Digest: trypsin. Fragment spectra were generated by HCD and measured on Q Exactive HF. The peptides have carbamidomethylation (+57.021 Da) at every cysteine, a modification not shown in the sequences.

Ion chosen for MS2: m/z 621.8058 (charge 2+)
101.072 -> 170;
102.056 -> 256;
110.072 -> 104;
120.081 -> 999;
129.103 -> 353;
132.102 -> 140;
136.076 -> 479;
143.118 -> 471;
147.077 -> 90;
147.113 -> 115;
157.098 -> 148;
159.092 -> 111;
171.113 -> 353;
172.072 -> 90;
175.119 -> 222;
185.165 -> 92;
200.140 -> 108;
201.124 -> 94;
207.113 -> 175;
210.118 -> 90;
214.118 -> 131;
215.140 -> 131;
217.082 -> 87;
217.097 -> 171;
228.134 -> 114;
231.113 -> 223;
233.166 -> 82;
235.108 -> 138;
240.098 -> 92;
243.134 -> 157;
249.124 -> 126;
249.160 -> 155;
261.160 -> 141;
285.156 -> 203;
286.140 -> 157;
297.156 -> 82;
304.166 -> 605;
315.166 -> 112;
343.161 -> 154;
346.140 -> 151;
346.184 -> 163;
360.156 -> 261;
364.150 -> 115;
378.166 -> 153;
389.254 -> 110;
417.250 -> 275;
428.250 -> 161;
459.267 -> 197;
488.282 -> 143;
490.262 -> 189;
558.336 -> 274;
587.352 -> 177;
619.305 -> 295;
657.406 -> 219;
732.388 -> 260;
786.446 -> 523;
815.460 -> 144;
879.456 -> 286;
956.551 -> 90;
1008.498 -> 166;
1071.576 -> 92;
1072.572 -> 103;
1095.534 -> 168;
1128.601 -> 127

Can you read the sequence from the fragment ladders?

Converting the precursor at m/z 621.8058 (2+) to neutral mass gives 1241.597 Da.

Take water plus a proton (19.018) as the start and read the y series from the C-terminus:
y1 175.119: +156.101 = R
y? 490.262: +315.143 = a gap (residues unknown)
y? 619.305: +129.043 = E
y? 732.388: +113.083 = L/I
y? 879.456: +147.068 = F
y? 1008.498: +129.042 = E
y? 1095.534: +87.036 = S
Difference between MH+ and the last y ion: 147.07 = F

In the b series, reading runs from the N-terminus and begins at a proton (1.007):
b2 235.108: +234.101 = a gap that may be A + Y, or F + S, or H + P (this step gives no order)
b3 364.150: +129.042 = E

These singly charged ions give only part of the sequence: FSEFLE[315.143]R. L stands for leucine or isoleucine, which have the same mass.

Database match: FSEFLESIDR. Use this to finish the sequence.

315.143: SID, 315.143 by calculation
The peptide's calculated mass is 1241.593 Da.

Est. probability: 0.99
Peak identities: y1 175.12, y4 490.26, y5 619.31, y6 732.39, y7 879.46, y8 1008.50, y9 1095.53, b2 235.11, b3 364.15, b2-H2O 217.10, b3-H2O 346.14, a2 207.11, E immonium 102.06, F immonium 120.08